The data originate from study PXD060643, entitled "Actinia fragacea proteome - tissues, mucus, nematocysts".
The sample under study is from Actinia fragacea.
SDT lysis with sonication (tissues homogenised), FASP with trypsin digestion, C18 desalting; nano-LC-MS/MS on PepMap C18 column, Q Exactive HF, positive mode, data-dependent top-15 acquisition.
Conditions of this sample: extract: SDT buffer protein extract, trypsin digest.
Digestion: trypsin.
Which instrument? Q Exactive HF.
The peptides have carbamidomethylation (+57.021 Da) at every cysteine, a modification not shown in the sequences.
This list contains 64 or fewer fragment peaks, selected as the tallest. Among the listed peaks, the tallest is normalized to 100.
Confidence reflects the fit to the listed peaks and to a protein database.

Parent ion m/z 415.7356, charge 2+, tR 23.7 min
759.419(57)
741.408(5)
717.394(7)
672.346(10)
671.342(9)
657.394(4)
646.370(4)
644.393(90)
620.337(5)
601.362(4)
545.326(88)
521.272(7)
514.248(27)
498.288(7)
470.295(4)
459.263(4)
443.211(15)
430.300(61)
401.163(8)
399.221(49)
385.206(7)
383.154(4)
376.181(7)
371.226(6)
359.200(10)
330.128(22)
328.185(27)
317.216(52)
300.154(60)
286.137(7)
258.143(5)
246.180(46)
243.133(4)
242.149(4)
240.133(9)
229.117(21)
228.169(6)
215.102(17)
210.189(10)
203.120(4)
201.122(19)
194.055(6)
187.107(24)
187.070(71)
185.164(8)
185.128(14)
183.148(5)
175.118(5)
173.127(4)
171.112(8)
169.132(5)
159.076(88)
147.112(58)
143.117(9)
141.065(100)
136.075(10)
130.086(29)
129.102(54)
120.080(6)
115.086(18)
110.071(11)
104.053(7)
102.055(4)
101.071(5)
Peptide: ADVDLAVK (prob. 50%); ADVDIAVK (prob. 50%)
The sequence fits with Ile and with Leu.
Precursor neutral mass: 829.457 Da
Fragment ions (best match): y1 +K (147.112) | y2 +V (246.180) | y3 +A (317.216) | y4 +L (430.300) | y5 +D (545.326) | y6 +V (644.393) | y7 +D (759.419) | b2 +AD (187.070) | b3 +V (286.137) | b4 +D (401.163) | b5 +L (514.248) | y1-H2O (129.102) | y1-NH3 (130.086) | y2-H2O (228.169) | y7-H2O (741.408) | b4-H2O (383.154) | a2 (159.076) | a3 (258.143) | internal-AV-CO (143.117) | internal-AV (171.112) | internal-LA (185.128) | internal-DV-CO (187.107) | internal-DL-CO (201.122) | internal-DV (215.102) | internal-DL (229.117) | internal-DLA (300.154) | internal-VDL (328.185) | internal-DVD (330.128) | internal-VDLA (399.221) | internal-DVDL (443.211)